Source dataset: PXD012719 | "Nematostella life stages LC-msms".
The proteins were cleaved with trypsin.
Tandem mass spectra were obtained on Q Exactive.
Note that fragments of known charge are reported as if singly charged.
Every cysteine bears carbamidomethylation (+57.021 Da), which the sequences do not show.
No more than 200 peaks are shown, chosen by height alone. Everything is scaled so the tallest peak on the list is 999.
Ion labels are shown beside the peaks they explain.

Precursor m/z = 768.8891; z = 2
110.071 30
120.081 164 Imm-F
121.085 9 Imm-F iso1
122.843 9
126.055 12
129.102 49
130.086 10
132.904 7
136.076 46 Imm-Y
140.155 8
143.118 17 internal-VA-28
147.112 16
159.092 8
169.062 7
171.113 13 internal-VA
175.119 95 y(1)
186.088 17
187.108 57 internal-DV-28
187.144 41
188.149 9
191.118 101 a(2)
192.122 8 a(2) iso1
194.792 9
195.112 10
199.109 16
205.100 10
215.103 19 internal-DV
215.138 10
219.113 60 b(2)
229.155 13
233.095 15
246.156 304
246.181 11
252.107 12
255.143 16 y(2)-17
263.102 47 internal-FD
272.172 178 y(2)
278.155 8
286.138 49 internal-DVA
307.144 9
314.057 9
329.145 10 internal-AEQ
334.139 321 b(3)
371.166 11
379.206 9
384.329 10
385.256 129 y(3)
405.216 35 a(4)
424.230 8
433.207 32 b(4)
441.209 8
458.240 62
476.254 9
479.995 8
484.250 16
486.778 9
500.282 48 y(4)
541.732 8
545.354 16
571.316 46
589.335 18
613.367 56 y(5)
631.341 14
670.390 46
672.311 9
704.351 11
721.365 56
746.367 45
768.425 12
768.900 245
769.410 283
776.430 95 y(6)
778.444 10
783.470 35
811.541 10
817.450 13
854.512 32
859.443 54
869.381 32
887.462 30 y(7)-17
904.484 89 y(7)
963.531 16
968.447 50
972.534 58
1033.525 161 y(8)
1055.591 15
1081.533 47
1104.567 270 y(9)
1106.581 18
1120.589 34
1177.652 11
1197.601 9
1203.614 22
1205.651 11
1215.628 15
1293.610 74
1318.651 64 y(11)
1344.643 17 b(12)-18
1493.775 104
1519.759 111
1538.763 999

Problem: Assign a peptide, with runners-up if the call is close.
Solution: AFDVAEQYLDIPR (firm, 99%)

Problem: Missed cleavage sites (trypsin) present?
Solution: None were missed.

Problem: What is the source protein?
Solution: Alpha actinin (NEMVEDRAFT_v1g206855, A7S4X0), residues 204 to 216.